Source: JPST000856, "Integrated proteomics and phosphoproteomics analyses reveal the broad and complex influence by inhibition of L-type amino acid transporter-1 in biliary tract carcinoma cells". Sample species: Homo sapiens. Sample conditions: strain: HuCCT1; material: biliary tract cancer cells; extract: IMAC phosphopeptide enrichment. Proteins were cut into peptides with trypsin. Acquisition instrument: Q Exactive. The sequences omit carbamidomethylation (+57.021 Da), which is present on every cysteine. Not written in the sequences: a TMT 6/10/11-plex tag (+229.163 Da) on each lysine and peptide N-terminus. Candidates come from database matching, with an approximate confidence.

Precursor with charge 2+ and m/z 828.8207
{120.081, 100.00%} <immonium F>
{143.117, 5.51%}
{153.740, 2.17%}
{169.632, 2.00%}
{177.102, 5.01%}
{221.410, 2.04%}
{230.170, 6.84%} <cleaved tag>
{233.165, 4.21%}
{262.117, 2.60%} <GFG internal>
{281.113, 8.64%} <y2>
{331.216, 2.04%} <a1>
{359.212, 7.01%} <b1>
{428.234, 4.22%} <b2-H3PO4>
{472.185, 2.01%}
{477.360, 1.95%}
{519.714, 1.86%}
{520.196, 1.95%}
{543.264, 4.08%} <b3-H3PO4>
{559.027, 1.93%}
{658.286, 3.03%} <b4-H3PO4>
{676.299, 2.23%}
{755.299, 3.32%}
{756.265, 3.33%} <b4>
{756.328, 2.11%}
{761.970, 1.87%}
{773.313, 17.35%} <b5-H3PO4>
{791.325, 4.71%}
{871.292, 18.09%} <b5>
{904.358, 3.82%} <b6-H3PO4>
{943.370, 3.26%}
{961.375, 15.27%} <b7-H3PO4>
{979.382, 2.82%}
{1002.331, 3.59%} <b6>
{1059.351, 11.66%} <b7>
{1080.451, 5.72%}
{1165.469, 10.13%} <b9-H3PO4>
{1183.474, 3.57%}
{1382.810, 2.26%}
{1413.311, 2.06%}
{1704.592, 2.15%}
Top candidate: ES[Phospho]DDDMGFGLFD
Match probability: 99%
Alternatives: none
Modified residues: phosphorylation on S2; Elemental formula: C65[13C]4H99N13[15N]O29PS; Theoretical neutral mass: 1655.6265 Da; Matched intensity: 77%; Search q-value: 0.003; Precursor neutral mass: 1655.627 Da; Order not shown by the fragments: S2-D4, F8-L10, F11-D12